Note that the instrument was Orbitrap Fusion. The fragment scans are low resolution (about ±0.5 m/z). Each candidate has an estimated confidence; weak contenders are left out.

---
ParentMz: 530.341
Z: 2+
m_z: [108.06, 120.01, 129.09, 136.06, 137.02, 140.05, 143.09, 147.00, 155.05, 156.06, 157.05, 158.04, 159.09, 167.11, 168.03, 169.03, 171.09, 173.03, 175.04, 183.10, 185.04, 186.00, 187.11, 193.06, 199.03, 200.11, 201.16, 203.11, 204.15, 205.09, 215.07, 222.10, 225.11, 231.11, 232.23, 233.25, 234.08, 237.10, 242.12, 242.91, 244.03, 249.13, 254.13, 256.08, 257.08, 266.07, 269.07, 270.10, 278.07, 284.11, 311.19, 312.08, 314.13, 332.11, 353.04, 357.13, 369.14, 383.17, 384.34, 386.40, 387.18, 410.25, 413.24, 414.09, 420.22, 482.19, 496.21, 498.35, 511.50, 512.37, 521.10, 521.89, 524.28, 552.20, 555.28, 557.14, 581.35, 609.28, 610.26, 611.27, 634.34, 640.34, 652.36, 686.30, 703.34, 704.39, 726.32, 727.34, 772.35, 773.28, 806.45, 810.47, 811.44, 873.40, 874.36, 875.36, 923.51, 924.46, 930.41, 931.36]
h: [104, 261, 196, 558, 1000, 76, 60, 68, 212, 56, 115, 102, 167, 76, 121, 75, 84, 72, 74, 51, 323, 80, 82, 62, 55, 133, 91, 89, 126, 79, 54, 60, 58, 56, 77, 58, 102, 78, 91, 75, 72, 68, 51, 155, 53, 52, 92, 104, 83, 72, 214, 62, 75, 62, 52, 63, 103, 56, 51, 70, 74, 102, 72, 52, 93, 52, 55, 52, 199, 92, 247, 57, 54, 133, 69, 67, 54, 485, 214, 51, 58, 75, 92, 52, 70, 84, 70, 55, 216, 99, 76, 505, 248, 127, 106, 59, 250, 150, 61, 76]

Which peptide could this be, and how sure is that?
K[+8.0142]IGLETVGVK[+8.0142] - confident, 99%

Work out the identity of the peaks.
137.02  y1-H2O
155.05  y1
222.10  a2
232.23  b2-H2O
237.10  y2-NH3
254.13  y2
311.19  y3
410.25  y4
420.22  b4
640.34  y6
806.45  b8
810.47  y8
811.44  y8 isotope
923.51  y9
924.46  y9 isotope

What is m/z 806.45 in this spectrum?
The m/z 806.45 peak is b8, meaning the first 8 residues (KIGLETVG), charge 1+.

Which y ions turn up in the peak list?
y1, y2, y3, y4, y6, y8 and y9.

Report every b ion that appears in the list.
b4 and b8.

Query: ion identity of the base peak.
The ion y1-H2O accounts for m/z 137.02: the last residue (K), charge 1+ after loss of water.